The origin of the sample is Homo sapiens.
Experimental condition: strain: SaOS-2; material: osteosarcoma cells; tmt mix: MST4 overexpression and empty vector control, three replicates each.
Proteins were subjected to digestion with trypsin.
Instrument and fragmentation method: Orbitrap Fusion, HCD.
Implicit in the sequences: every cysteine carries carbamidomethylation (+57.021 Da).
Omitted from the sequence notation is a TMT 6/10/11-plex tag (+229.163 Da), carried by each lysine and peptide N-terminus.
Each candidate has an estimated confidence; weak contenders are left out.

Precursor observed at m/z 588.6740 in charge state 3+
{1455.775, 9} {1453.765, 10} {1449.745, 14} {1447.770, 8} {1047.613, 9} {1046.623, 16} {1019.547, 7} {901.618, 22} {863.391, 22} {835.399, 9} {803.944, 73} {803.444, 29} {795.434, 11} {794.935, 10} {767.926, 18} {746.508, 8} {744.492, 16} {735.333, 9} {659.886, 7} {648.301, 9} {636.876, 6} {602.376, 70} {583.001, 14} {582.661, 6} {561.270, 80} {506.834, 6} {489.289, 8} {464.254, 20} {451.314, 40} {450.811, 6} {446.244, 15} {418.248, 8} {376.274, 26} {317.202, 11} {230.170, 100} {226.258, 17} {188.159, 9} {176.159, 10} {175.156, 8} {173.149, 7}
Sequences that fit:
1) SEN[Deamidated]SSQPAKK [almost certain, 99%]
Modifications: deamidation on N3; Theoretical neutral mass: 1763.0034 Da; Explained intensity: 57%; Bonds covered: 7 of 9; Protein match: 28S rRNA (cytosine(4447)-C(5))-methyltransferase (NOP2, P46087); Protein positions: 616-625; Organism: Homo sapiens; Neutral mass: 1763.000 Da
Explained peaks: 376.274 -> y1+ | 901.618 -> y4+ | 451.314 -> y4++ | 602.376 -> y7++ | 659.886 -> y8++ | 317.202 -> b1+ | 446.244 -> b2+ | 561.270 -> b3+ | 648.301 -> b4+ | 735.333 -> b5+ | 863.391 -> b6+ | 506.834 -> y5-NH3++ | 418.248 -> a2+ | 835.399 -> a6+ | 583.001 -> p-NH3+++ | 230.170 -> whole tag